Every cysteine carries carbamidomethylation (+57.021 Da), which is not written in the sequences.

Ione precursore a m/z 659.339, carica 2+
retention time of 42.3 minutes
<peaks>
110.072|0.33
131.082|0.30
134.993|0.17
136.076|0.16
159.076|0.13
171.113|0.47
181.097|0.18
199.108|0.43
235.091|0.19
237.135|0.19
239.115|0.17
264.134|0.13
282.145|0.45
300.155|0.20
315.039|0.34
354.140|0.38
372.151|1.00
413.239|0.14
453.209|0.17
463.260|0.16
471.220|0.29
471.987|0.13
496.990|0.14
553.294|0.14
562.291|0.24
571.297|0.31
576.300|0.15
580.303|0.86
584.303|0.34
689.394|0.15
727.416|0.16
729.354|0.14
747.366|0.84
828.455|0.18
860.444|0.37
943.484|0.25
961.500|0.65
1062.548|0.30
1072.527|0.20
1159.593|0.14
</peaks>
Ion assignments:
* 110.072 = imm(H)
* 131.082 = a2
* 136.076 = imm(Y)
* 159.076 = b2
* 171.113 = int PT-CO
* 181.097 = int PT-H2O
* 199.108 = int PT
* 235.091 = y2
* 237.135 = int VH
* 239.115 = int HT
* 282.145 = int PTT-H2O
* 300.155 = int PTT
* 354.140 = y3-H2O
* 372.151 = y3
* 413.239 = int PTTL
* 453.209 = y4-H2O
* 471.220 = y4
* 553.294 = b6-H2O
* 571.297 = y10-H2O 2+
* 576.300 = int PTTLY
* 580.303 = y10 2+
* 584.303 = y5
* 729.354 = y6-H2O
* 747.366 = y6
* 860.444 = y7
* 943.484 = y8-H2O
* 961.500 = y8
* 1062.548 = y9
* 1159.593 = y10
Candidate: SAPTTLYLVHTD
Estimated confidence: confident, 99%
Competing matches: none
PTMs: none | Elemental formula: C59H92N14O20 | Monoisotopic mass: 1316.6612 Da | Share of listed intensity explained: 83% | Cleavages seen: 9 of 11

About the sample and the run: Biological source: Homo sapiens. The method of fragmentation was HCD.